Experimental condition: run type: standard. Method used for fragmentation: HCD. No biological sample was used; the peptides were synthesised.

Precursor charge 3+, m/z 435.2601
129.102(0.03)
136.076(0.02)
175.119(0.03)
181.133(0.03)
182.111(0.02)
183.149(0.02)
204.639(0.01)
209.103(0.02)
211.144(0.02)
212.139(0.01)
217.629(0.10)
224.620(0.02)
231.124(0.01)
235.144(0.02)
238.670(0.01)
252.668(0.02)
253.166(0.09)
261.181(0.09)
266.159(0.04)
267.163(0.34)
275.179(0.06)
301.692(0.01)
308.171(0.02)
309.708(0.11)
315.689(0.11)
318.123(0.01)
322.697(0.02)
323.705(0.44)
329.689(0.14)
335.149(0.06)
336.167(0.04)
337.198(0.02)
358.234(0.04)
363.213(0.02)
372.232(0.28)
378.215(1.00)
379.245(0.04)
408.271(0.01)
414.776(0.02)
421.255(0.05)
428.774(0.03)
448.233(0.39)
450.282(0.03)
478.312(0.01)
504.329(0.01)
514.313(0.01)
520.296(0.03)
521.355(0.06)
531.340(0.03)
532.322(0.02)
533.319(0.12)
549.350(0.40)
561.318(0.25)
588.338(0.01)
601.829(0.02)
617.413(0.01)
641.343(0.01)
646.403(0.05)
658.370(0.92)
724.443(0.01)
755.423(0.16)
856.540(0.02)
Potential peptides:
1. KHAVLPPIIC[Carbamidomethyl]R (prob. 99%)
PTMs: carbamidomethylation on C10
Calculated mass: 1302.7594 Da
Mass error: -0.7 ppm
Intensity explained: 75%
Bond coverage: 9 of 10
Neutral mass: 1302.758 Da
Order not fixed by the main ion series: V4-L5
Explained peaks:
mz,ion
378.215,y(6)^2
658.370,y(5)
323.705,b(6)^2
549.350,b(5)
448.233,y(3)
372.232,b(7)^2
561.318,y(4)
755.423,y(6)
329.689,y(5)^2
335.149,y(2)
275.179,b(5)^2
521.355,a(5)
421.255,internal-HAVL
646.403,b(6)
266.159,b(2)
428.774,b(8)^2
531.340,b(5)-18
175.119,y(1)
308.171,internal-HAV
856.540,b(8)
183.149,internal-LP-28
224.620,y(3)^2
211.144,internal-LP
532.322,b(5)-17
337.198,b(3)
209.103,internal-HA
641.343,y(5)-17
588.338,y(10)^2
318.123,y(2)-17